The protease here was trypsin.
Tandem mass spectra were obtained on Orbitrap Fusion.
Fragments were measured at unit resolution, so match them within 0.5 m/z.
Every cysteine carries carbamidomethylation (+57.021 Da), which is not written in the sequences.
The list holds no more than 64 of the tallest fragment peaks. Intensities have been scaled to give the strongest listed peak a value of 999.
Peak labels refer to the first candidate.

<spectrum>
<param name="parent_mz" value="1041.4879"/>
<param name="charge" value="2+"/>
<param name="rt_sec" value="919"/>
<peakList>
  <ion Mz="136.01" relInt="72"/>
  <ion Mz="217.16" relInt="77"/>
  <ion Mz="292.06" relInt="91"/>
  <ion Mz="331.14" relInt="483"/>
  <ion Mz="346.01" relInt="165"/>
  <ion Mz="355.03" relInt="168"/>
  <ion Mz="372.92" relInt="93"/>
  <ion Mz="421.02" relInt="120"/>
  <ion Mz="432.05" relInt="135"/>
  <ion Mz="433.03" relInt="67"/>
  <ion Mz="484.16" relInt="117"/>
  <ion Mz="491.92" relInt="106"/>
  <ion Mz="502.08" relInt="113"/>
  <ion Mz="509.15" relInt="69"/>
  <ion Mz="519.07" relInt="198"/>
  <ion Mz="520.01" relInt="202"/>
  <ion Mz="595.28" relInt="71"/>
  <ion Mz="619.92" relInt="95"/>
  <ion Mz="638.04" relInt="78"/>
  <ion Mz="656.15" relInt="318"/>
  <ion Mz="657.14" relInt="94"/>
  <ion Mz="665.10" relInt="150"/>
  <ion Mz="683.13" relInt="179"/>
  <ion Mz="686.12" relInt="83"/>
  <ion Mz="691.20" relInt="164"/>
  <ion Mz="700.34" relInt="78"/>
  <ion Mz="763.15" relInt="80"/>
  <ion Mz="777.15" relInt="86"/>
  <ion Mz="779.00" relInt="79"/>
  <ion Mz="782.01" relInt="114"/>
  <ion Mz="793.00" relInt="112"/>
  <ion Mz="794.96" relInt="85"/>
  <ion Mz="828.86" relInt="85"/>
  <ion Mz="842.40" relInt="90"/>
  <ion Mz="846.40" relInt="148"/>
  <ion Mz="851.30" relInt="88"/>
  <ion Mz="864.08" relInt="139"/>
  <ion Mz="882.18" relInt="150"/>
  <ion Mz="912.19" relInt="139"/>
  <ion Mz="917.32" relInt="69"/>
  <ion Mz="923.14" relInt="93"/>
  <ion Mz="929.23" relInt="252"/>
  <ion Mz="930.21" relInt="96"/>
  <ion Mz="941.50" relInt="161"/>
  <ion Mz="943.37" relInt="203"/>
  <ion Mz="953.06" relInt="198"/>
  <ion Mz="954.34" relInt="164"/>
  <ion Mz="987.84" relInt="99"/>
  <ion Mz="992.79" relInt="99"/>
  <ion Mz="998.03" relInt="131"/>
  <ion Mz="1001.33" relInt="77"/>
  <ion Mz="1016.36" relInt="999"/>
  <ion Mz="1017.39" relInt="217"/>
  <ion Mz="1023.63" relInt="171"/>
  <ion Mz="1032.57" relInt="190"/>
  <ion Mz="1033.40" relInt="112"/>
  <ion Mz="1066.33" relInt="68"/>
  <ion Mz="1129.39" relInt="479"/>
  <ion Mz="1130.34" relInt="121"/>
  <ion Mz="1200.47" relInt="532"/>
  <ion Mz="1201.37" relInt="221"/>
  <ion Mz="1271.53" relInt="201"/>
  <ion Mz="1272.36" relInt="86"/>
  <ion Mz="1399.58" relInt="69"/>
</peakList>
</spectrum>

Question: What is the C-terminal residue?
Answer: Lysine (K).

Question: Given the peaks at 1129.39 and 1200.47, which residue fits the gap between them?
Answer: The two peaks differ by 71.08; this matches alanine (A), residue mass 71.04.

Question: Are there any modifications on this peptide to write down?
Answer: No modification to report.

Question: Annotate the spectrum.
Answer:
331.14 → y3+
432.05 → y4+
519.07 → y5+
656.15 → y6+
842.40 → y8+
929.23 → y9+
1016.36 → y10+
509.15 → y10++
1129.39 → y11+
1200.47 → y12+
1271.53 → y13+
1399.58 → y14+
700.34 → y14++
846.40 → y16++
954.34 → y18++
998.03 → y19++
520.01 → b5+
683.13 → b6+
882.18 → b8+
1066.33 → b10+
638.04 → y6-H2O+
912.19 → y9-NH3+
372.92 → b4-H2O+
665.10 → b6-H2O+
864.08 → b8-H2O+
502.08 → y5-NH3+ or b5-H2O+
1032.57 → precursor-H2O++
136.01 → imm. Y
657.14 → y6+ isotope
930.21 → y9+ isotope
1017.39 → y10+ isotope
1130.34 → y11+ isotope
1201.37 → y12+ isotope
1272.36 → y13+ isotope

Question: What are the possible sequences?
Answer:
1) SSSEEYQAAISSSVHSTPSK, confident

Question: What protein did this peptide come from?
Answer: non-specific serine/threonine protein kinase (msn, Q9W002, Drosophila melanogaster), residues 1016 to 1035.